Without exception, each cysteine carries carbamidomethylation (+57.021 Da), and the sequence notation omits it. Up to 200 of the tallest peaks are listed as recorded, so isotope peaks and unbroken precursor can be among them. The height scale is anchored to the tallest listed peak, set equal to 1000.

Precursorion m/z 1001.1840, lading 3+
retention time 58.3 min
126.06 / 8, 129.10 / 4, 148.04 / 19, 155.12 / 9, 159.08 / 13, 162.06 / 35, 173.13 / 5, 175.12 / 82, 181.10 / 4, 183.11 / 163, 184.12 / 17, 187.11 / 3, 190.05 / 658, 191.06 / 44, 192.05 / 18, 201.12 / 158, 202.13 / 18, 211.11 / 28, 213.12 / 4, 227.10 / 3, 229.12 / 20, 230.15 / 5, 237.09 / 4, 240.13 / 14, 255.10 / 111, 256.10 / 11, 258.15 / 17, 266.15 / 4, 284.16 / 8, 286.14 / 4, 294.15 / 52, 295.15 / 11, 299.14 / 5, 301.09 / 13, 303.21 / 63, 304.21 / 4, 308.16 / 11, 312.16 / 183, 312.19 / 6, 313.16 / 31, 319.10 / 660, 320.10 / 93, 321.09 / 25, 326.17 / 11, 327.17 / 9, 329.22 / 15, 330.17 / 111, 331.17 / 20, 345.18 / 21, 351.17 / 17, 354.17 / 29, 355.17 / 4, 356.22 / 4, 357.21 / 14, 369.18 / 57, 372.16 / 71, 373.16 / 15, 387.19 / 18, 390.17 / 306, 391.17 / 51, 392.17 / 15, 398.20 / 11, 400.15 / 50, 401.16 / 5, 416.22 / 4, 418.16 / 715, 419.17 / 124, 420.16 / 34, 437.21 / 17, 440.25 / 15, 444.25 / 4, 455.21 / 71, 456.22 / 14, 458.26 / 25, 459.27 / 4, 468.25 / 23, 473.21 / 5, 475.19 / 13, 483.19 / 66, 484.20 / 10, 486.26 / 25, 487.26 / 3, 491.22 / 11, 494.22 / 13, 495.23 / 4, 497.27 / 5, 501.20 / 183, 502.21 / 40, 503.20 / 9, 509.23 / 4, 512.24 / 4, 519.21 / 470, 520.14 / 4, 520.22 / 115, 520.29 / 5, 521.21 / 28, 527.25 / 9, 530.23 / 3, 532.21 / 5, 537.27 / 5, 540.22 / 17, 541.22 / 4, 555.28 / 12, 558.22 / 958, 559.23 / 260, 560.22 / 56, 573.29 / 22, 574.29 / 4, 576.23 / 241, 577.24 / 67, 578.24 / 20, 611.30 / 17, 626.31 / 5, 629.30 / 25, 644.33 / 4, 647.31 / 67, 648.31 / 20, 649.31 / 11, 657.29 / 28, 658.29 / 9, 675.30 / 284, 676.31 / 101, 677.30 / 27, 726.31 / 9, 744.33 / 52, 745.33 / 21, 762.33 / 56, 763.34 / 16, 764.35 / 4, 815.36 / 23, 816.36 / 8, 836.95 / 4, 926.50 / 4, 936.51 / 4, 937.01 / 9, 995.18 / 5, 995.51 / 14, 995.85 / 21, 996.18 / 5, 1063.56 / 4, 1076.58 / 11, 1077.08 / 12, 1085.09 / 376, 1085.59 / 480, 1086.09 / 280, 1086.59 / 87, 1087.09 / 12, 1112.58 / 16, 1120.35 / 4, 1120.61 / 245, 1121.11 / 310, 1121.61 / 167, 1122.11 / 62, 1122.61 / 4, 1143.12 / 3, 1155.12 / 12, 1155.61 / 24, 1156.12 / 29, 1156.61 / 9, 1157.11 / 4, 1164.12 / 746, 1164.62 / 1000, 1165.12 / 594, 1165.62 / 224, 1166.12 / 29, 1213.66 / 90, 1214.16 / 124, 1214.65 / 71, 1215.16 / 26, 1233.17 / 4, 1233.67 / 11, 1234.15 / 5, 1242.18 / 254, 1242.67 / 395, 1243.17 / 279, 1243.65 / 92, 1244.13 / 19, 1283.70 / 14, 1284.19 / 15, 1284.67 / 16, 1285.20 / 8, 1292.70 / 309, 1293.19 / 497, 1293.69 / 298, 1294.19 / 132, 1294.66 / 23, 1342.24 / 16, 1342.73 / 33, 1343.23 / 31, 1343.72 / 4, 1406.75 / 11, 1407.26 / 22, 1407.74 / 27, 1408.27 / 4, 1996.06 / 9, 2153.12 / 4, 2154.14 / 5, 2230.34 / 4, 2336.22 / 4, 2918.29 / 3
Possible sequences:
1. (+42.01)-M(+15.99)EVTGVSAPTVTVFISSSLNTFRSEKR (90%)
PTMs: acetylation on the N-terminus and oxidation on M1
Calculated mass: 3000.5226 Da
Precursor mass error: +2.5 ppm
Backbone bonds with an ion: 11 of 26
Protein match: Tubulin-folding cofactor B (TBCB, Q99426)
Position in protein: 1-27
Peak identities: 1164.62 = y21++ isotope; 558.22 = b5-H2O; 1164.12 = y21++; 418.16 = b3; 319.10 = b2; 190.05 = b1; 1165.12 = y21++ 2nd isotope; 1293.19 = y24++ isotope; 1085.59 = y19++ isotope; 519.21 = b4; 1242.67 = y23++ isotope; 1085.09 = y19++; 1121.11 = y20++ isotope; 1292.70 = y24++; 390.17 = a3; 1293.69 = y24++ 2nd isotope; 675.30 = b6; 1086.09 = y19++ 2nd isotope; 1243.17 = y23++ 2nd isotope; 559.23 = b5-H2O isotope; 1242.18 = y23++; 1120.61 = y20++; 576.23 = b5; 1165.62 = y21++ 3rd isotope; 312.16 = int. EVT-H2O; 501.20 = b4-H2O; 1121.61 = y20++ 2nd isotope; 183.11 = int. VT-H2O; 201.12 = int. VT; 1294.19 = y24++ 3rd isotope; 1214.16 = y22++ isotope; 419.17 = b3 isotope; 520.22 = b4 isotope; 330.17 = int. EVT; 255.10 = b2-CH4SO; 676.31 = b6 isotope; 320.10 = b2 isotope; 1213.66 = y22++; 1086.59 = y19++ 3rd isotope; 175.12 = y1; 455.21 = b4-CH4SO; 1214.65 = y22++ 2nd isotope; 577.24 = b5 isotope; 647.31 = a6; 303.21 = y2; 1122.11 = y20++ 3rd isotope; 762.33 = b7; 744.33 = b7-H2O; 391.17 = a3 isotope; 400.15 = b3-H2O; 191.06 = b1 isotope; 502.21 = b4-H2O isotope; 162.06 = a1; 1342.73 = y25++ isotope; 1343.23 = y25++ 2nd isotope; 313.16 = int. EVT-H2O isotope; 354.17 = b3-CH4SO; 1156.12 = y21-NH3++ isotope; 211.11 = int. EV-H2O; 657.29 = b6-H2O; 677.30 = b6 2nd isotope; 1215.16 = y22++ 3rd isotope; 1155.61 = y21-NH3++; 815.36 = b8-H2O; 345.18 = int. SEK; 995.85 = p-NH3+++ isotope; 745.33 = b7-H2O isotope; 648.31 = a6 isotope; 578.24 = b5 2nd isotope; 331.17 = int. EVT isotope; 229.12 = int. EV; 387.19 = int. EVTG; 202.13 = int. VT isotope; 258.15 = int. EK; 611.30 = b6-CH4SO; 184.12 = int. VT-H2O isotope; 763.34 = b7 isotope; 1342.24 = y25++; 240.13 = int. EK-H2O; 995.51 = p-NH3+++; 357.21 = int. VTGV; 456.22 = b4-CH4SO isotope; 1283.70 = y24-H2O++; 301.09 = b2-H2O; 159.08 = int. TG; 1155.12 = y21-H2O++; 1077.08 = y19-NH3++ isotope; 1076.58 = y19-NH3++; 1406.75 = y26++; 649.31 = a6 2nd isotope; 256.10 = b2-CH4SO isotope; 491.22 = a4; 327.17 = int. SEK-H2O; 937.01 = y16++ isotope; 658.29 = b6-H2O isotope; 816.36 = b8-H2O isotope; 230.15 = int. EK-CO; 401.16 = b3-H2O isotope; 173.13 = int. VT-CO; 996.18 = p-NH3+++ 2nd isotope; 995.18 = p-H2O+++; 936.51 = y16++; 1343.72 = y25++ 3rd isotope; 355.17 = b3-CH4SO isotope; 304.21 = y2 isotope; 764.35 = b7 2nd isotope; 512.24 = b5-CH4SO; 1233.17 = y23-H2O++; 416.22 = int. SLNT; 187.11 = int. VS

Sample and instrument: Source species: Homo sapiens. The enzyme used for digestion was trypsin. Which fragmentation method? HCD.